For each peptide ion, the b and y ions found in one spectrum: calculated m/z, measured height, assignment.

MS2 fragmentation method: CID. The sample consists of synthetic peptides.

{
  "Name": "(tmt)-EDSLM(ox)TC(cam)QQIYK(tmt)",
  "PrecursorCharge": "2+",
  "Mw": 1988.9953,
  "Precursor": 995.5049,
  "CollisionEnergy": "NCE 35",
  "masses": [359.213, 376.276, 474.240, 539.339, 561.272, 652.423, 674.356, 758.889, 780.482, 821.391, 908.540, 922.439, 1068.571, 1082.470, 1169.619, 1210.528, 1316.654, 1338.587, 1429.738, 1451.671, 1516.770, 1614.734, 1631.797],
  "heights": [140, 360, 1000, 680, 250, 320, 420, 60, 200, 180, 200, 100, 320, 70, 420, 100, 130, 170, 50, 260, 380, 180, 80],
  "label": ["b1", "y1", "b2", "y2", "b3", "y3", "b4", "y10^2", "y4", "b5", "y5", "b6", "y6", "b7", "y7", "b8", "y8", "b9", "y9", "b10", "y10", "b11", "y11"]
}

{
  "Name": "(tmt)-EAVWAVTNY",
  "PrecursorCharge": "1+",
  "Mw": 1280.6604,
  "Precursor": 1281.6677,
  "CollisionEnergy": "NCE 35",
  "masses": [359.213, 430.250, 529.318, 715.398, 753.357, 786.435, 885.503, 986.551, 1100.594],
  "heights": [30, 180, 470, 570, 20, 990, 1000, 500, 420],
  "label": ["b1", "b2", "b3", "b4", "y6", "b5", "b6", "b7", "b8"]
}

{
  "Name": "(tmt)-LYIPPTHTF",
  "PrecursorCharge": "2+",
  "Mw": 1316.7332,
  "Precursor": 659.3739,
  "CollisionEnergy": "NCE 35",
  "masses": [267.134, 343.254, 404.193, 488.250, 505.241, 506.318, 526.311, 576.834, 602.293, 619.402, 699.346, 716.454, 812.430, 813.507, 914.555, 975.493, 1051.614],
  "heights": [20, 60, 50, 20, 30, 100, 290, 1000, 50, 690, 410, 30, 20, 10, 270, 30, 40],
  "label": ["y2", "b1", "y3", "y8^2", "y4", "b2", "b7^2", "b8^2", "y5", "b3", "y6", "b4", "y7", "b5", "b6", "y8", "b7"]
}

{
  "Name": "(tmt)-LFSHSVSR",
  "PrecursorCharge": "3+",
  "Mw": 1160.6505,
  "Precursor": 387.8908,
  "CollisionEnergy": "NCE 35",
  "masses": [131.579, 175.119, 224.629, 262.151, 293.159, 336.675, 343.254, 357.710, 361.219, 401.226, 410.209, 448.251, 450.761, 490.323, 494.277, 577.355, 585.310],
  "heights": [10, 40, 20, 70, 160, 30, 80, 420, 250, 190, 10, 1000, 50, 160, 50, 440, 30],
  "label": ["y2^2", "y1", "y4^2", "y2", "y5^2", "y6^2", "b1", "b4^2", "y3", "b5^2", "y7^2", "y4", "b6^2", "b2", "b7^2", "b3", "y5"]
}

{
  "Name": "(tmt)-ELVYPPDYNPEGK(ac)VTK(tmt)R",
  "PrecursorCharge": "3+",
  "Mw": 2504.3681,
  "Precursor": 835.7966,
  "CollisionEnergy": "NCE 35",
  "masses": [359.213, 472.297, 480.314, 532.377, 544.835, 571.365, 593.361, 633.424, 650.383, 732.493, 734.429, 789.428, 886.481, 887.448, 902.598, 928.534, 959.620, 968.012, 1017.547, 1043.561, 1074.089, 1088.662, 1166.135, 1185.715, 1206.624, 1320.667, 1546.763, 1674.901, 1771.954],
  "heights": [110, 170, 120, 10, 20, 420, 150, 20, 40, 830, 480, 60, 1000, 300, 10, 20, 100, 360, 80, 170, 130, 10, 40, 90, 20, 40, 20, 10, 20],
  "label": ["b1", "b2", "y6^2", "y2", "y7^2", "b3", "y8^2", "y3", "y9^2", "y4", "b4", "y11^2", "y13^2", "b13^2", "y5", "b6", "y6", "y14^2", "y15^2", "b7", "y16^2", "y7", "b16^2", "y8", "b8", "b9", "b11", "y12", "y13"]
}

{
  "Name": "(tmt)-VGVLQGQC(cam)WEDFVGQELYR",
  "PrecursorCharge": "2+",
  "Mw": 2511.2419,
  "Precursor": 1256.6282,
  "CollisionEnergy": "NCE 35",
  "masses": [386.260, 451.266, 485.328, 580.309, 598.413, 708.367, 726.471, 765.389, 783.493, 801.356, 864.457, 865.386, 893.896, 911.551, 1011.526, 1014.468, 1071.582, 1092.513, 1126.553, 1257.661, 1386.704, 1441.675, 1501.731, 1601.705, 1648.799, 1729.764, 1747.868, 1786.785, 1804.889, 1932.948],
  "heights": [98, 76, 293, 65, 207, 54, 293, 326, 98, 43, 109, 76, 11, 239, 1000, 76, 120, 33, 261, 11, 141, 76, 402, 98, 76, 22, 76, 109, 11, 11],
  "label": ["b2", "y3", "b3", "y4", "b4", "y5", "b5", "y6", "b6", "y12^2", "y7", "y13^2", "y14^2", "b7", "y8", "y16^2", "b8", "y18^2", "y9", "b9", "b10", "y11", "b11", "y12", "b12", "y13", "b13", "y14", "b14", "b15"]
}

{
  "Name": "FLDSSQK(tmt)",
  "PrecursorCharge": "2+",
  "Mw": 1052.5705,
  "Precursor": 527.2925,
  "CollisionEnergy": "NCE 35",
  "masses": [261.160, 376.187, 397.216, 453.758, 463.219, 504.334, 550.251, 591.366, 678.398, 793.425],
  "heights": [260, 1000, 130, 70, 250, 690, 150, 400, 590, 960],
  "label": ["b2", "b3", "y5^2", "y6^2", "b4", "y2", "b5", "y3", "y4", "y5"]
}

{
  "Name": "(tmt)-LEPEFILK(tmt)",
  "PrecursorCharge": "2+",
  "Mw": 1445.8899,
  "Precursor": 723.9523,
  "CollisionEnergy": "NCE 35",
  "masses": [343.254, 376.276, 472.297, 489.360, 569.350, 602.444, 698.392, 749.512, 845.461, 958.545, 975.608, 1071.629, 1104.650],
  "heights": [207, 207, 655, 207, 69, 138, 138, 138, 103, 172, 1000, 138, 172],
  "label": ["b1", "y1", "b2", "y2", "b3", "y3", "b4", "y4", "b5", "b6", "y6", "b7", "y7"]
}